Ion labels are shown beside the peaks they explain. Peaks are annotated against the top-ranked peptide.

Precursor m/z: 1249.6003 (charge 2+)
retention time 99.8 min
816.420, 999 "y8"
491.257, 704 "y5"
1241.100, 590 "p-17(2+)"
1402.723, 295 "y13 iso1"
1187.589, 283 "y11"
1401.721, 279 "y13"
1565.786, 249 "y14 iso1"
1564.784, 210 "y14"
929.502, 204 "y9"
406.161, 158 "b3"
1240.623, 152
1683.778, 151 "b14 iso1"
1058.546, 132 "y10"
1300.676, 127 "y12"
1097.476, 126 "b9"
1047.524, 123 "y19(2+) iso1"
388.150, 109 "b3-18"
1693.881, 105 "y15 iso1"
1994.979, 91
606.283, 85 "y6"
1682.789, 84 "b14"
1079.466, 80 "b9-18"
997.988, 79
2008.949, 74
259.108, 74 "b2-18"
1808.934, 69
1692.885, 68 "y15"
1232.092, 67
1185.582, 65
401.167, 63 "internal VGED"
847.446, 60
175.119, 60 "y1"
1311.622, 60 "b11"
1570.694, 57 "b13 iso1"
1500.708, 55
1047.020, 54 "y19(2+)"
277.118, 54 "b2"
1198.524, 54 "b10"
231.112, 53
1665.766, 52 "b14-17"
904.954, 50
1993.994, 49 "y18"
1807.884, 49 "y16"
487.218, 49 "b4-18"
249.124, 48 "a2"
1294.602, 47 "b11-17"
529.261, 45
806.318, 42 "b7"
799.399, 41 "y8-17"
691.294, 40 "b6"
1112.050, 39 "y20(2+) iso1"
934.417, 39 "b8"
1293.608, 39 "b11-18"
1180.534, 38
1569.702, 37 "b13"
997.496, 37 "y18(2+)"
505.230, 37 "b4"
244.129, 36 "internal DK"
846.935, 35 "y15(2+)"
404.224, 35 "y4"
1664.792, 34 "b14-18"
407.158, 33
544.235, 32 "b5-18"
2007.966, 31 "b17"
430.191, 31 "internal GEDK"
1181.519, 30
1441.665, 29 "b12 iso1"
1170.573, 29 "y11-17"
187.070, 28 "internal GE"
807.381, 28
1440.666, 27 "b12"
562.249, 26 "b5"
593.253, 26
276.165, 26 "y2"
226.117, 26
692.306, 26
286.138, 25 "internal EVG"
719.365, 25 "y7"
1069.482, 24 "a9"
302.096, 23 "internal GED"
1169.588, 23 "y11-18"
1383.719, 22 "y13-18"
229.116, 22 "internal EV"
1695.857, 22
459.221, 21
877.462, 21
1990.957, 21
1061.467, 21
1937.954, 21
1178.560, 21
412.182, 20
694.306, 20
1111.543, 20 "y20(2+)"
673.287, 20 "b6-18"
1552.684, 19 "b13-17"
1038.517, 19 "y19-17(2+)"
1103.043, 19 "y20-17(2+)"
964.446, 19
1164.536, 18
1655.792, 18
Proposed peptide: EFEVGEDKYTIEEIPLDSGATR (prob. 99%)
PTMs: none
Formula: C109H168N26O41
Theoretical neutral mass: 2497.1860 Da
Backbone bonds with an ion: 19 of 21
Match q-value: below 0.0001
Residues the ladder does not order: E1-F2, G19-A20

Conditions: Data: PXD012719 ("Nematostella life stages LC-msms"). Species of origin: Nematostella vectensis. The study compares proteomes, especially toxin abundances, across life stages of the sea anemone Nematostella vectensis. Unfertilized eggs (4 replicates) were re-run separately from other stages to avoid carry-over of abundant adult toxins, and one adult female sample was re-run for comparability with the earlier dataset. Enzyme: trypsin. MS/MS on Q Exactive, fragmentation by HCD.